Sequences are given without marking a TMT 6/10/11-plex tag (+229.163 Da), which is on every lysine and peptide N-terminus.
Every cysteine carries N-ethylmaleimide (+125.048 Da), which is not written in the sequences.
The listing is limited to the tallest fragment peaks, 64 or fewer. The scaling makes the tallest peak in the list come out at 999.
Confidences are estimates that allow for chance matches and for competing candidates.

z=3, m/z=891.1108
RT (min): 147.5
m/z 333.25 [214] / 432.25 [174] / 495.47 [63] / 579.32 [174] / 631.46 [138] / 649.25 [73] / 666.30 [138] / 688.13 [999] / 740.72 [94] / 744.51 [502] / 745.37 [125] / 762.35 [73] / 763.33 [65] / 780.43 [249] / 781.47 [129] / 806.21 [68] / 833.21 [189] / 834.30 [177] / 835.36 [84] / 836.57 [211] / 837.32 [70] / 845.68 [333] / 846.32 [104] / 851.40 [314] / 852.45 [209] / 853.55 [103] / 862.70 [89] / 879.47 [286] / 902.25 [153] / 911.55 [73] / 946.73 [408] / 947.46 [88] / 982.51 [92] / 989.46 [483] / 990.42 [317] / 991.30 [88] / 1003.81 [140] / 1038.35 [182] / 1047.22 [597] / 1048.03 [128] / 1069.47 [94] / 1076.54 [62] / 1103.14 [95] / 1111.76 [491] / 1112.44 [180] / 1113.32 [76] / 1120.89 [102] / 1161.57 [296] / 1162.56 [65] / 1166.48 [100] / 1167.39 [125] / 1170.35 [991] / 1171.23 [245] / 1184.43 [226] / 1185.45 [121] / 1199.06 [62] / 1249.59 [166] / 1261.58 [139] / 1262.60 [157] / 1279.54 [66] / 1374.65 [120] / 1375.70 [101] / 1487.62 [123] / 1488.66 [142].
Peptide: LCDFGVSGQLIDSMANSFVGTR
Match probability: 99%
Precursor mass error: +4.5 ppm
Backbone bonds with an ion: 15 of 21
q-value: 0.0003
Neutral mass: 2670.311 Da
Order not shown by the fragments: L1-V6, G8-Q9
Interpreted peaks: 333.25 y3, 432.25 y4, 579.32 y5, 666.30 y6, 780.43 y7, 851.40 y8, 982.51 y9, 1069.47 y10, 1184.43 y11, 989.46 b6, 495.47 b6(2+), 1076.54 b7, 1261.58 b9, 1374.65 b10, 688.13 b10(2+), 1487.62 b11, 744.51 b11(2+), 845.68 b13(2+), 946.73 b15(2+), 1003.81 b16(2+), 1047.22 b17(2+), 1120.89 b18(2+), 1170.35 b19(2+), 1199.06 b20(2+), 1249.59 b21(2+), 762.35 y7-18, 1166.48 y11-18, 1279.54 y12-18, 836.57 b13-18(2+), 1111.76 b18-18(2+), 781.47 y7 M+1, 852.45 y8 M+1, 990.42 b6 M+1, 1185.45 y11 M+1, 1375.70 b10 M+1, 1488.66 b11 M+1

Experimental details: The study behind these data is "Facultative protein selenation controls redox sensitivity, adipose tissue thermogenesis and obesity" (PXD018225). The sample was taken from Mus musculus. The digestion used trypsin. MS2 spectra: CID, acquired on LTQ Orbitrap Velos. Fragment masses are of low resolution, good to about 0.5 m/z.